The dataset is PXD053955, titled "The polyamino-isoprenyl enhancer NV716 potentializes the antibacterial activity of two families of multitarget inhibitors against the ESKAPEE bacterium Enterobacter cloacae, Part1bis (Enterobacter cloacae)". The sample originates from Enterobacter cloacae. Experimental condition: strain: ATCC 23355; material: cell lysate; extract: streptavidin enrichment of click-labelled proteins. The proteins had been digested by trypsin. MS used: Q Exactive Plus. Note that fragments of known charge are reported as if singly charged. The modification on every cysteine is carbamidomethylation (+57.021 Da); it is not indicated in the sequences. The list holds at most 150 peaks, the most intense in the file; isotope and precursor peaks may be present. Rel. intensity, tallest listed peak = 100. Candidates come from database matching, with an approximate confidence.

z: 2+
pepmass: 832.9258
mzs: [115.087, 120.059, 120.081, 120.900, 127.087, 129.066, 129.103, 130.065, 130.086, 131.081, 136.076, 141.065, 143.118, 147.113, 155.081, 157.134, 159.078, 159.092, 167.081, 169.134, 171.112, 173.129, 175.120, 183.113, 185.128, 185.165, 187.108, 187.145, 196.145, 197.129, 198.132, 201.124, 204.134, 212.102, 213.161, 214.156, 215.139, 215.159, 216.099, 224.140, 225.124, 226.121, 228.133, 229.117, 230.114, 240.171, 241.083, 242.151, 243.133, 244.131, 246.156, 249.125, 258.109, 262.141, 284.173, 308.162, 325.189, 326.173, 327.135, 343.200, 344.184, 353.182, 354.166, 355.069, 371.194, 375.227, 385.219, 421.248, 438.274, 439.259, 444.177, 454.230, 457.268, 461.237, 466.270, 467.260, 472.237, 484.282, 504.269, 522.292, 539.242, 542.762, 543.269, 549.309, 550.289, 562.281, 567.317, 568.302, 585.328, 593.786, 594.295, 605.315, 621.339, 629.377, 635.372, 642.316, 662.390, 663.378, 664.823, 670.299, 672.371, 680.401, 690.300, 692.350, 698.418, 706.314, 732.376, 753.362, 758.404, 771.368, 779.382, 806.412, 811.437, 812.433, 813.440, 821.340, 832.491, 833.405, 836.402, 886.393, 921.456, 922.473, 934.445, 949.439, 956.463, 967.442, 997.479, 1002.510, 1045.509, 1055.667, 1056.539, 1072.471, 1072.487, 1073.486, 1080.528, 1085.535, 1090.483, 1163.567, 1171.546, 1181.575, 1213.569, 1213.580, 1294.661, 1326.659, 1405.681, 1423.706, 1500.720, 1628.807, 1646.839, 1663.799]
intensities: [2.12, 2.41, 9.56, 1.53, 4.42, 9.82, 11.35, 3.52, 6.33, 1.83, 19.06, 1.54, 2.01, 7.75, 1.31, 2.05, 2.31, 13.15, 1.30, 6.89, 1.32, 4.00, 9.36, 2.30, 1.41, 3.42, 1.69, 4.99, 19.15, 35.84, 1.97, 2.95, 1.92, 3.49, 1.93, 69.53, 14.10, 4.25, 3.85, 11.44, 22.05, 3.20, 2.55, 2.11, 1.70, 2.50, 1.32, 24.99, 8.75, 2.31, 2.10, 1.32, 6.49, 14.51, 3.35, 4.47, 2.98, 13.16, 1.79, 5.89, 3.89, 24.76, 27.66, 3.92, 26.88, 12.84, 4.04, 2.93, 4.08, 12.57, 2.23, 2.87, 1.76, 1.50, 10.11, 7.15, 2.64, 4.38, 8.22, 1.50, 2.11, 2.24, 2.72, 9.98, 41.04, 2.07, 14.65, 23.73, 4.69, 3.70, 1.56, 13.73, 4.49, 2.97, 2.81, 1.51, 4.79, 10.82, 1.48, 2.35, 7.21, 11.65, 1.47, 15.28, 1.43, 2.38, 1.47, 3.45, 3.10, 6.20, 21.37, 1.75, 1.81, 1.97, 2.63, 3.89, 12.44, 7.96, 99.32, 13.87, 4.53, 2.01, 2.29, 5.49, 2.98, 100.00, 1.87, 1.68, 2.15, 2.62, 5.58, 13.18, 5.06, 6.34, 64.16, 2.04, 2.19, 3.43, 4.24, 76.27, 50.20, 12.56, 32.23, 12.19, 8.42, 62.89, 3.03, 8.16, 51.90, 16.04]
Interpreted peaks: 147.11 (y1) | 262.14 (y2) | 375.23 (y3) | 504.27 (y4) | 605.32 (y5) | 692.35 (y6) | 779.38 (y7) | 836.40 (y8) | 967.44 (y9) | 1080.53 (y10) | 1181.58 (y11) | 1294.66 (y12) | 1423.71 (y13) | 242.15 (b2) | 371.19 (b3) | 484.28 (b4) | 585.33 (b5) | 698.42 (b6) | 129.10 (y1-H2O) | 130.09 (y1-NH3) | 244.13 (y2-H2O) | 949.44 (y9-H2O) | 1163.57 (y11-H2O) | 1405.68 (y13-H2O) | 224.14 (b2-H2O) | 225.12 (b2-NH3) | 353.18 (b3-H2O) | 354.17 (b3-NH3) | 466.27 (b4-H2O) | 567.32 (b5-H2O) | 568.30 (b5-NH3) | 680.40 (b6-H2O) | 811.44 (b7-H2O) | 812.43 (b7-NH3) | 1500.72 (b14-H2O) | 214.16 (a2) | 343.20 (a3) | 187.15 (int LT-CO) | 197.13 (int LT-H2O) | 201.12 (int LD-CO) | 215.14 (int LT) | 229.12 (int LD) | 243.13 (int IE) | 326.17 (int ELT-H2O) | 344.18 (int ELT) | 457.27 (int IELT) | 198.13 (int LT-H2O iso1) | 215.16 (a2 iso1)
Best candidate: QIELTLMGSSTELDK (confidence 99%)
Modified residues: none
Formula: C70H121N17O27S
Calculated monoisotopic mass: 1663.8339 Da
Intensity explained: 62%
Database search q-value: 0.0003
Precursor neutral mass: 1663.837 Da
Order not shown by the fragments: Q1-I2